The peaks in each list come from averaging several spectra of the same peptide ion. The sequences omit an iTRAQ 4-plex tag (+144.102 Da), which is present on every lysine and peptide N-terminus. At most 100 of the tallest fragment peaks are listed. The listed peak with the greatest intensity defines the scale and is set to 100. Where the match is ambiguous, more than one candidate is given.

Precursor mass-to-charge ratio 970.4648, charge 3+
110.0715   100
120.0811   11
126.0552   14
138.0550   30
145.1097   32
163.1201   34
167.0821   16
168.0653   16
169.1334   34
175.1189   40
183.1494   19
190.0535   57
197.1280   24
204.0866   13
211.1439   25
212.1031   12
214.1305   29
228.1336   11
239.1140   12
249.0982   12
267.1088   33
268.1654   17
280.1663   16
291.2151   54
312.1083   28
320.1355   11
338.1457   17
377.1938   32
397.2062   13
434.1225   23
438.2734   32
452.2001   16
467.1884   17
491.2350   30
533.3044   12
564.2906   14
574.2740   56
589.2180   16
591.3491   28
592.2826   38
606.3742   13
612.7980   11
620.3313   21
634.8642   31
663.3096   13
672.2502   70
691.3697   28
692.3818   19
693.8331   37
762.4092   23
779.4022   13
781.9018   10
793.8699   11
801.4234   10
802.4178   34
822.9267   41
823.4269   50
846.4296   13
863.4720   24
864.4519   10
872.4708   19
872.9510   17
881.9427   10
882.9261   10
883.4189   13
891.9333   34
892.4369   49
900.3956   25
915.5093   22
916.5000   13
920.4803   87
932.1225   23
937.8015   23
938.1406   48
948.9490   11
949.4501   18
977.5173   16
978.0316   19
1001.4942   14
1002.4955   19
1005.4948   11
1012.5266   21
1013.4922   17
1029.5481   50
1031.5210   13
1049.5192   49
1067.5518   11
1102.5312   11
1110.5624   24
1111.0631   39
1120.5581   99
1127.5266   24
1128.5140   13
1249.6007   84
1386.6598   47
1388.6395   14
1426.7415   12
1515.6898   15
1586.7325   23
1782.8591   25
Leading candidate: S(ph)YNTPLLNPVAEHEAEGTAASGTSIR
Assignment confidence: very high, 99%
Lower-ranked matches: none close
Mods: phosphorylation on S1; Theoretical neutral mass: 2908.3726 Da; Intensity explained: 68%; Cleavages seen: 18 of 25; Protein match: Proline-rich protein 5 (Prr5, Q812A5); Residues whose order the peaks leave open: Y2-N3, P5-L6, P9-V10, G17-T18, G22-I25
Ion assignments: 110.0715 H immonium | 1120.5581 y12+ | 920.4803 y10+ | 1249.6007 y13+ | 672.2502 b4-H2O+ | 1029.5481 b8-H3PO4+ | 1049.5192 y11+ | 892.4369 y18++ M+1 | 938.1406 p-H3PO4+++ M+1 | 1386.6598 y14+ | 175.1189 y1+ | 1111.0631 y22++ M+1 | 592.2826 b4-H3PO4+ | 693.8331 y14++ | 891.9333 y18++ | 802.4178 b6-H3PO4+ | 169.1334 int. PV-CO | 267.1088 int. EH | 145.1097 intact tag | 438.2734 int. PLLN | 377.1938 b2-H3PO4+ | 491.2350 b3-H3PO4+ | 312.1083 b1+ | 691.3697 y7+ | 1782.8591 y18+ | 211.1439 int. PL | 900.3956 b6+ | 1127.5266 b8+ | 197.1280 int. PV | 1110.5624 y22++ | 937.8015 p-H3PO4+++ | 762.4092 y8+ | 1586.7325 y16+ | 915.5093 b7-H3PO4+ | 620.3313 y6+ | 183.1494 int. PL-CO | 692.3818 y7+ M+1 | 949.4501 y19++ M+1 | 1013.4922 b7+ | 467.1884 int. AEHE | 338.1457 int. AEH | 268.1654 int. PVA | 589.2180 b3+ | 1515.6898 y15+ | 883.4189 y18-NH3++ | 1128.5140 b8+ M+1 | 397.2062 int. PVAE | 916.5000 b7-H3PO4+ M+1 | 846.4296 y9-NH3+ | 663.3096 int. PVAEHE | 1031.5210 y11-H2O+ | 239.1140 int. EH-CO | 533.3044 y5+ | 249.0982 int. EH-H2O | 212.1031 int. NP | 320.1355 int. AEH-H2O | 1005.4948 y20++ | 793.8699 y16++ | 228.1336 int. LN | 948.9490 y19++ | 881.9427 b15-H3PO4++ | 781.9018 b13-H3PO4++ | 882.9261 y18-H2O++

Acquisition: The sample analysed here came from Mus musculus. MS/MS fragmentation: HCD.